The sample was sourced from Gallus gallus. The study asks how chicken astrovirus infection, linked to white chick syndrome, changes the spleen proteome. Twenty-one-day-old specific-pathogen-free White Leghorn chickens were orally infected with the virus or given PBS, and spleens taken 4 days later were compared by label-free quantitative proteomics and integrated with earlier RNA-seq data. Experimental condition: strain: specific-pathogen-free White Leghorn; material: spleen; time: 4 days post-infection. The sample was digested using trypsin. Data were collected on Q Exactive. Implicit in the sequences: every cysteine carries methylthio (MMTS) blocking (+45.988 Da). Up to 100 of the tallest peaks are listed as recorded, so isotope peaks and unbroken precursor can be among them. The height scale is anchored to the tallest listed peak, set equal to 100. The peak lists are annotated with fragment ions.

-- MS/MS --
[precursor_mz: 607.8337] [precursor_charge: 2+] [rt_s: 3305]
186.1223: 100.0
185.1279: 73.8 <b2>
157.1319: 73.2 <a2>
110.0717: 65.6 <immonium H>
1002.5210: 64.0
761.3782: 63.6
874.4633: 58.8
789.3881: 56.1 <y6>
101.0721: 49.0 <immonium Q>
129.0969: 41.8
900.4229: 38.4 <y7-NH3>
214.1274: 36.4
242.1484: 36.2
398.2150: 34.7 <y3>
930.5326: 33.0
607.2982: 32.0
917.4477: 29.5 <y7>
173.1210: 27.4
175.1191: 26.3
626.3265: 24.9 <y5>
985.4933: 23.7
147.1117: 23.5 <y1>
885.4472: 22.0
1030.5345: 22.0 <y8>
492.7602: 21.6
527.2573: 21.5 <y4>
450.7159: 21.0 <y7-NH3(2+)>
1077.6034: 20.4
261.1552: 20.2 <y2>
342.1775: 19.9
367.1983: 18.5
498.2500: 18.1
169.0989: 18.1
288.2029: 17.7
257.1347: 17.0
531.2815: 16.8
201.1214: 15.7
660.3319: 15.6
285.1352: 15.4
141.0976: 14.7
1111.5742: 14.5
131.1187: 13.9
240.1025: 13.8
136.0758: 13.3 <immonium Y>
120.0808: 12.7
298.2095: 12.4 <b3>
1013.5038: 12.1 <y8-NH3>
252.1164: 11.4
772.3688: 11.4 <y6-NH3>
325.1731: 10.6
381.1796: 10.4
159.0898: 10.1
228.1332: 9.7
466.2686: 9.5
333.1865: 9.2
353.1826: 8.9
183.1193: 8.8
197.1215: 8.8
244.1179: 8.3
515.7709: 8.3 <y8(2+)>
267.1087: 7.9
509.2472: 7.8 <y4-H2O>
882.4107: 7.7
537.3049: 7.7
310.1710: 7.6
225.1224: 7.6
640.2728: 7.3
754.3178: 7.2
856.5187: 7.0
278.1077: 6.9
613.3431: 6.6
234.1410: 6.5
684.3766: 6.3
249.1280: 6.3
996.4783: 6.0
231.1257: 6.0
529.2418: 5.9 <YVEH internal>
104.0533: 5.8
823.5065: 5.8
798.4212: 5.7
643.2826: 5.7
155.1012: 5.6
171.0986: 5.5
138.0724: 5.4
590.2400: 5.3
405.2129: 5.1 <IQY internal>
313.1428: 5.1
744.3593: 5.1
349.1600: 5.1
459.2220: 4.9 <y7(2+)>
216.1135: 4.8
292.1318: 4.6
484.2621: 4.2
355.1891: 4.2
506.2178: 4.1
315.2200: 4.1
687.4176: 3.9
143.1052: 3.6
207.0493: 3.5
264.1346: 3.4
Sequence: ALIQYVEHNK [0.90]
Modified residues: none
Molecular formula: C55H87N15O16
Theoretical neutral mass: 1213.6455 Da
Error: +6.0 ppm
Bonds covered: 8 of 9
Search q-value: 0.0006
Protein's organism: Gallus gallus
Stretches of unproven order: A1-L2